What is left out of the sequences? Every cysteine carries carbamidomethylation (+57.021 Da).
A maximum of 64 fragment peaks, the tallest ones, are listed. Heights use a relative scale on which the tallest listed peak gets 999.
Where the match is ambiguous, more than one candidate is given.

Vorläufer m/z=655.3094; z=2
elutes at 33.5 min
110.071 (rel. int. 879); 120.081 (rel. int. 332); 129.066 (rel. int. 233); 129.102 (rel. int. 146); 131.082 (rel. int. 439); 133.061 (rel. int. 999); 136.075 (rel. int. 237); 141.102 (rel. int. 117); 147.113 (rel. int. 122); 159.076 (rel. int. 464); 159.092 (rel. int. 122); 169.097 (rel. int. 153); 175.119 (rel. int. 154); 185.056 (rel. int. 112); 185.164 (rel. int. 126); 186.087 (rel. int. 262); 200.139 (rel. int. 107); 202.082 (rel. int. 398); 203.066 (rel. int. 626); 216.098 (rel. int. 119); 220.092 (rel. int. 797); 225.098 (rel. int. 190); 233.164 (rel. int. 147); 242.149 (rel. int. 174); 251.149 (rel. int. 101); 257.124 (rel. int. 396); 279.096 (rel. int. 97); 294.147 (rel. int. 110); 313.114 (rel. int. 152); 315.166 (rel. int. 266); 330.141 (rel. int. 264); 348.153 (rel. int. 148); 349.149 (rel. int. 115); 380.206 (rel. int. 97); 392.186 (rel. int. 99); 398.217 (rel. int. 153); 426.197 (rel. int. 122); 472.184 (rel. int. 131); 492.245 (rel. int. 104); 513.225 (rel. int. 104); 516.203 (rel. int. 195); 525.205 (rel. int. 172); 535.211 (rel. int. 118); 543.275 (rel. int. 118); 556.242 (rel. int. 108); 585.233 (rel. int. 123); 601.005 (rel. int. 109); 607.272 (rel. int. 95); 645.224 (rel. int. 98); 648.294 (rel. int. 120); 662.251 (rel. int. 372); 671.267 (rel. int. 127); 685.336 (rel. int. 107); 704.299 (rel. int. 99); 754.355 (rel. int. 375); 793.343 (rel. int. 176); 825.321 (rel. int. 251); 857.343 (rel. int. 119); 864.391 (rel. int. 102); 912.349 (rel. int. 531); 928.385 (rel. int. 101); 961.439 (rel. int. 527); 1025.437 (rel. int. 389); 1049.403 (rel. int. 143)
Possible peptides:
1. AGQYDLSNLQSN	0.99
Mods: none; Theoretical neutral mass: 1308.5946 Da; Error: +7.4 ppm; Matched intensity: 32%; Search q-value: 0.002; Termini: one end was not made by the enzyme
Peak assignments:
ion	m/z
y1	133.061
y2	220.092
y3	348.153
b2	129.066
b3	257.124
b5	535.211
b6	648.294
y2-H2O	202.082
y2-NH3	203.066
y3-H2O	330.141
int. LSN	315.166
int. GQY	349.149
Imm-Y	136.075

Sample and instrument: The proteins were cleaved with trypsin. Instrument used: Q Exactive. Fragmentation used: HCD.